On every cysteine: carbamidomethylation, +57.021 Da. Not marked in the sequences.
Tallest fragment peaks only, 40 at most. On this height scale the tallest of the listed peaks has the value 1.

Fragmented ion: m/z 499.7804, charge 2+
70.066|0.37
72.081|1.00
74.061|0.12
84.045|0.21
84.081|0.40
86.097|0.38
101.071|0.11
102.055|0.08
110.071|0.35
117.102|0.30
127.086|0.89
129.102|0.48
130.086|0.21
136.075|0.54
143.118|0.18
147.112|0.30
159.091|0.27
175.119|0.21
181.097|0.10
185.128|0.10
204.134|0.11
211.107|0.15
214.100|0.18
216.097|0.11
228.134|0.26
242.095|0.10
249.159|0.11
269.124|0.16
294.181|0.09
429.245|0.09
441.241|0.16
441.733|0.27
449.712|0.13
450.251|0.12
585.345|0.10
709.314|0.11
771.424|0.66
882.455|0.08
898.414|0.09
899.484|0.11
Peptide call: VQWRPQGK [firm, 99%]
PTMs: none
Formula: C45H71N15O11
Mass error: +0.5 ppm
Explained intensity: 53%
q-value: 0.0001
From protein: Neural cell adhesion molecule L1 (L1cam, P11627)
Residues the ladder does not order: P5-Q6
Identified fragments:
y1+	147.11
y2+	204.13
y4+	429.25
y5+	585.35
y6+	771.42
y7+	899.48
b2+	228.13
y1-H2O+	129.10
y1-NH3+	130.09
y7-NH3+	882.46
y7-NH3++	441.73
b2-NH3+	211.11
immonium P	70.07
immonium V	72.08
immonium Q-NH3	84.05
immonium K-NH3	84.08
immonium Q	101.07
immonium W	159.09

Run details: The sample was obtained from Mus musculus. The sample: genotype: wild type. Protein cleavage by trypsin. Fragmentation by HCD; spectra measured on Q Exactive Plus.